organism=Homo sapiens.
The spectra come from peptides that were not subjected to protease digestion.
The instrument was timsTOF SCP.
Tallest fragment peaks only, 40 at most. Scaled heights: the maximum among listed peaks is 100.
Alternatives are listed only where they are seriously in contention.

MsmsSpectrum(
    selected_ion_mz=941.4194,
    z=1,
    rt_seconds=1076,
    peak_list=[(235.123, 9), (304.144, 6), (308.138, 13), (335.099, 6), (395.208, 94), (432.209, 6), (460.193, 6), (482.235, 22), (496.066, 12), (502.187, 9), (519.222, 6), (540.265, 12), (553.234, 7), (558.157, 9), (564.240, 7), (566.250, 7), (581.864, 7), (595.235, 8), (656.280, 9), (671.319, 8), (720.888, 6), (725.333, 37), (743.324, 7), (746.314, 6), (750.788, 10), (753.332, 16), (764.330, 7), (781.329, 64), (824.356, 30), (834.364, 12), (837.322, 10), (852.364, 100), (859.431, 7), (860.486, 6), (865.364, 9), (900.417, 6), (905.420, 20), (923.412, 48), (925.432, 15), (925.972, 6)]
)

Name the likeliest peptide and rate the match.
SEWGSPHAA
How sure: 99%

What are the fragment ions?
395.208: y4 | 482.235: y5 +S | 725.333: y7 +WG | 460.193: b4 | 781.329: b7 +SPH | 852.364: b8 +A | 834.364: b8-H2O | 753.332: a7 | 923.412: prec-H2O | 235.123: internal PH